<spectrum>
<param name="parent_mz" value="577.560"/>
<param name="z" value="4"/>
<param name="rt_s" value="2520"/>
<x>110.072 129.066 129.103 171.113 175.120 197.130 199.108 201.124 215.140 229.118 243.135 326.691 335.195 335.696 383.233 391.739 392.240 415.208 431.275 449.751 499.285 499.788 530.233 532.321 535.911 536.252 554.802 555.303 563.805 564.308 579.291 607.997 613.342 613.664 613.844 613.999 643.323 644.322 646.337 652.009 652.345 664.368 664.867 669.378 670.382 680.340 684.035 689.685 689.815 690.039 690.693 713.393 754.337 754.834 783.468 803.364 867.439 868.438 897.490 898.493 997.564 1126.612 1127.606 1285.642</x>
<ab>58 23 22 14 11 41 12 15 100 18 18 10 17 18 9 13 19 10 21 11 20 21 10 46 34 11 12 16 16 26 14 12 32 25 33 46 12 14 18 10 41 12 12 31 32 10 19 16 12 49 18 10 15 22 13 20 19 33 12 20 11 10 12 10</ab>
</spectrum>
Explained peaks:
175.120,y1+
431.275,y4+
532.321,y5+
669.378,y6+
335.195,y6++
391.739,y7++
897.490,y8+
243.135,b2+
652.345,y6-NH3+
554.802,y10-NH3++
867.439,b8-H2O+
215.140,a2+
415.208,internal SRGN
110.072,immonium H
555.303,y10-NH3++ isotope
What it could be:
#1 EILDSRGNPTVEVDLHTAKGR, very likely
Modified residues: none
Molecular formula: C97H163N31O34
Calculated mass: 2306.1979 Da
Bond coverage: 7 of 20
Protein: Beta-enolase (ENO3, A0ABM5EJR9)
Protein positions: 10-30

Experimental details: Species in the dataset: Anolis carolinensis and Pogona vitticeps. Experimental condition: material: back skin. Enzyme: trypsin. Instrument: Orbitrap Exploris 480 (fragmentation by HCD).